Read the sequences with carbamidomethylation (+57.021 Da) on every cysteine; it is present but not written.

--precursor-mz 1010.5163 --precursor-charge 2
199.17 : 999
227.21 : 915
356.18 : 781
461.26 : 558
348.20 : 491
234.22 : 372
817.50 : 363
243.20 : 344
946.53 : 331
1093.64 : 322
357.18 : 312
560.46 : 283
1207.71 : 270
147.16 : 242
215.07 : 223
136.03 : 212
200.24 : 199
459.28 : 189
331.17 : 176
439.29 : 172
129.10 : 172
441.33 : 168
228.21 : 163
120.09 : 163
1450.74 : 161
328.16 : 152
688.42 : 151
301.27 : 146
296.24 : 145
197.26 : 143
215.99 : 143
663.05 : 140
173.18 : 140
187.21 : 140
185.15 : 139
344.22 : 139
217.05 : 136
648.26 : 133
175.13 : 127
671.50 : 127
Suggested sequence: IIELTDQNFEEQVLNSK
Confidence: 99%
Calculated monoisotopic mass: 2019.0161 Da
Mass error: +1.0 ppm
Explained intensity: 67%
Observed mass: 2019.018 Da
Residues whose order the peaks leave open: L4-T5, D6-Q7
Ion assignments: 120.09 [imm(F)], 129.10 [y1-H2O+], 147.16 [y1+], 199.17 [a2+], 227.21 [b2+], 234.22 [y2+], 328.16 [a3+], 331.17 [y3-NH3+], 348.20 [y3+], 356.18 [b3+], 441.33 [a4+], 461.26 [y4+], 560.46 [y5+], 671.50 [y6-NH3+], 688.42 [y6+], 817.50 [y7+], 946.53 [y8+], 1093.64 [y9+], 1207.71 [y10+], 1450.74 [y12+]

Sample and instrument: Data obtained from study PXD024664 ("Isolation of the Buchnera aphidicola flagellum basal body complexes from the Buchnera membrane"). organism=Buchnera aphidicola str. APS (Acyrthosiphon pisum). Recorded for this sample: strain: APS (symbiont of Acyrthosiphon pisum); material: Buchnera cells isolated from pea aphids; host: Acyrthosiphon pisum line LSR1, 4th instar. Enzymatic digestion was performed using trypsin. For these measurements the instrument was Orbitrap Fusion. Fragment m/z values are accurate only to about 0.5.